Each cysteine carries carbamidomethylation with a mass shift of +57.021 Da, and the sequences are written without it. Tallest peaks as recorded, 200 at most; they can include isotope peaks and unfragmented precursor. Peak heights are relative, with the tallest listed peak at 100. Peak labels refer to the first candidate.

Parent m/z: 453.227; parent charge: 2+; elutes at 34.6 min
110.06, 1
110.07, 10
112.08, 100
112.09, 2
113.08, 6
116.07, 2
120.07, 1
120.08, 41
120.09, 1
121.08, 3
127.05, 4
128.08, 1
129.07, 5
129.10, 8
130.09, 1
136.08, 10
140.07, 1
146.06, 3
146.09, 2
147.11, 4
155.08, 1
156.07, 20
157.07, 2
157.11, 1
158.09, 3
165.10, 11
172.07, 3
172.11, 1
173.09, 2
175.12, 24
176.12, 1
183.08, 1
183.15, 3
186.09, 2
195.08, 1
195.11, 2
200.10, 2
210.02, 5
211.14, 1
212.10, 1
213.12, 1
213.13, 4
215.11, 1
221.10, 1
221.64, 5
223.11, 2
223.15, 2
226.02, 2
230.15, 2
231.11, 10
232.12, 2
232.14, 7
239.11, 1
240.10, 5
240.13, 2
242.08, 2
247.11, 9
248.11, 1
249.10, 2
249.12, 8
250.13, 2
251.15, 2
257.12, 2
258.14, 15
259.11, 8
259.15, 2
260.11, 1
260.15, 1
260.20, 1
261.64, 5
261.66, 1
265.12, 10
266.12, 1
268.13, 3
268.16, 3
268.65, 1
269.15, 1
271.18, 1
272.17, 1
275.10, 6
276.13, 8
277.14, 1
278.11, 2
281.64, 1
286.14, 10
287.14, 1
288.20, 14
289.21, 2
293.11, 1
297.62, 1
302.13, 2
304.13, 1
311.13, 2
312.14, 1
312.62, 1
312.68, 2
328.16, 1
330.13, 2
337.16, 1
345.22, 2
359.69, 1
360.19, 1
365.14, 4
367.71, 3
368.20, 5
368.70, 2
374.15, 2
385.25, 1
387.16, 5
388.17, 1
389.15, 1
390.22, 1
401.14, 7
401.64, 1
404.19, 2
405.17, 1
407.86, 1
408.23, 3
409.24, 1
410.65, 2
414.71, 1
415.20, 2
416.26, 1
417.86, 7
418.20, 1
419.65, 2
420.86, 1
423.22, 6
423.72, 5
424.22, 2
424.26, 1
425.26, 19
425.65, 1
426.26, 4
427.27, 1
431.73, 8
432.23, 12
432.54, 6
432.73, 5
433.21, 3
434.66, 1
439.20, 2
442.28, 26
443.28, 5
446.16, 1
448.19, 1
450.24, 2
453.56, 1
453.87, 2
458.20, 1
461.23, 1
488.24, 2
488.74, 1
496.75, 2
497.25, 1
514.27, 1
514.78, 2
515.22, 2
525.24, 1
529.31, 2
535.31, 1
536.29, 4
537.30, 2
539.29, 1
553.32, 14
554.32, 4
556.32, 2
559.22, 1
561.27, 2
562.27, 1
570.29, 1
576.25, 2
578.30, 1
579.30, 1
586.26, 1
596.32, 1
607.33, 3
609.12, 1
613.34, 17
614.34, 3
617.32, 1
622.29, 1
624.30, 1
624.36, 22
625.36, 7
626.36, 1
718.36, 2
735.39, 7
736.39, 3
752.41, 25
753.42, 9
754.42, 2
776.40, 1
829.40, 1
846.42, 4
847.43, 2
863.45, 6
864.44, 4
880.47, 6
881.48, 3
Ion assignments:
m/z 175.12: y1 +R
m/z 232.14: y2 +G
m/z 345.22: y3 +I
m/z 442.28: y4 +P
m/z 221.64: y4²⁺
m/z 556.32: y5 +N
m/z 613.34: y6 +G
m/z 776.40: y7 +Y
m/z 293.11: b2 +EY
m/z 157.11: y1-H2O
m/z 158.09: y1-NH3
m/z 215.11: y2-NH3
m/z 424.26: y4-H2O
m/z 539.29: y5-NH3
m/z 596.32: y6-NH3
m/z 275.10: b2-H2O
m/z 446.16: b4-H2O
m/z 265.12: a2
m/z 112.09: imm R-NH3
m/z 136.08: imm Y
m/z 176.12: y1 isotope
m/z 266.12: a2 isotope
m/z 443.28: y4 isotope
m/z 614.34: y6 isotope
Ranked matches:
  EYGNPIGR | 99%
Mods: none | Formula: C39H60N12O13 | Theoretical neutral mass: 904.4403 Da | Intensity explained: 16% | Bonds covered: 7 of 7 | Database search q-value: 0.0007 | Measured neutral mass: 904.439 Da | Order taken from the database: none

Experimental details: Sample conditions: organism: Brassica napus; material: rapeseed protein isolate; extract: alkaline extraction, acid precipitation, soluble at pH 7.2, ultrafiltration 3 kDa. Proteins were cut into peptides with trypsin. Spectra from Orbitrap Exploris 480, fragmentation method HCD.